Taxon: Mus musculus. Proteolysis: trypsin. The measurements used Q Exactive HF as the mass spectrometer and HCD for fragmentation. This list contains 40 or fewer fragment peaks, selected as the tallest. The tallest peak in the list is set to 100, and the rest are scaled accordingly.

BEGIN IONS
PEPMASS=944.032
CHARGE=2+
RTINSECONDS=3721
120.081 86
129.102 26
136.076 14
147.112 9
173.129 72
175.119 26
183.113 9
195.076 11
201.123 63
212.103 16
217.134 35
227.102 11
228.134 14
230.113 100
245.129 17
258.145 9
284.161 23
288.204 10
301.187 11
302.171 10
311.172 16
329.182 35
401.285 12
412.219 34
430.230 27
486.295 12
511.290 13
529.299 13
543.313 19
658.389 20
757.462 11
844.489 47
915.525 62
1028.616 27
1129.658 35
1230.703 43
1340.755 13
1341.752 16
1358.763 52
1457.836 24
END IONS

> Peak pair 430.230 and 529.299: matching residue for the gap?
A residue mass of 99.068, that of valine (V), matches the observed gap of 99.069.

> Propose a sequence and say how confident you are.
TVTQVQTTLASVQELLR - very strong, 99%

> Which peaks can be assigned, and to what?
y1 +R at 175.119 | y2 +L at 288.204 | y3 +L at 401.285 | y5 +QE at 658.389 | y6 +V at 757.462 | y7 +S at 844.489 | y8 +A at 915.525 | y9 +L at 1028.616 | y10 +T at 1129.658 | y11 +T at 1230.703 | y12 +Q at 1358.763 | y13 +V at 1457.836 | b2 +TV at 201.123 | b3 +T at 302.171 | b4 +Q at 430.230 | b5 +V at 529.299 | y12-H2O at 1340.755 | b2-H2O at 183.113 | b3-H2O at 284.161 | b4-H2O at 412.219 | b5-H2O at 511.290 | a2 at 173.129 | int TQ-H2O at 212.103 | int QV at 228.134 | int TQ at 230.113 | int ASV at 258.145 | int VTQ-H2O at 311.172 | int VTQ at 329.182 | y12-H2O isotope at 1341.752

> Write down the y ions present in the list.
y1, y2, y3, y5, y6, y7, y8, y9, y10, y11, y12 and y13.